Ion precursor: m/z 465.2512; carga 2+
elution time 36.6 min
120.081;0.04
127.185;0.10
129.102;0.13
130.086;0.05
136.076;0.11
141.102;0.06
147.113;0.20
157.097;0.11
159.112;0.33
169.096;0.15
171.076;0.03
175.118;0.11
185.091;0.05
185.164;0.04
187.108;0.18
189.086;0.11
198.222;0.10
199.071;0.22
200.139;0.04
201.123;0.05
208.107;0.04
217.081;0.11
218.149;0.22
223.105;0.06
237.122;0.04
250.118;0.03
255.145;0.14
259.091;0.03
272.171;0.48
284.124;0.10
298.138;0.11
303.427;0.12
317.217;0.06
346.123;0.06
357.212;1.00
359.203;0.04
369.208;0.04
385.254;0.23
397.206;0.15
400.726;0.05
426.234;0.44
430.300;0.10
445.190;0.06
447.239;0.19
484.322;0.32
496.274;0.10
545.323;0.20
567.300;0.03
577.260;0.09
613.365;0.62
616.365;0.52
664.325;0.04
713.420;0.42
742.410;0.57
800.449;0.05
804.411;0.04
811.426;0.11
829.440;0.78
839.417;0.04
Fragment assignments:
y1-H2O: 129.102
y1-NH3: 130.086
y1: 147.113
a2: 189.086
b2-H2O: 199.071
y2-H2O: 200.139
y2-NH3: 201.123
b2: 217.081
y2: 218.149
internal-PAD: 284.124
y3: 317.217
y7 2+: 357.212
internal-PADL: 397.206
y8 2+: 400.726
y4: 430.300
internal-PADLV: 496.274
y5: 545.323
y6: 616.365
y7: 713.420
y8: 800.449
Best candidate: [+42.0106]-SSPADLVAK
Match confidence: high
Next best: none close
Molecular formula: C40H68N10O15; Calculated monoisotopic mass: 928.4866 Da; Error: +1.4 ppm; Share of listed intensity explained: 39%; Order not fixed by the main ion series: none
Probably co-isolated: VSEEVLPR (2+, m/z 464.76): y1 175.118, b2 187.108, y2 272.171, y3 385.254, b4 445.190, y4 484.322, y5 613.365, y6 742.410, y7 829.440

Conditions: The proteins were cleaved with trypsin. The peptide ions were fragmented by HCD.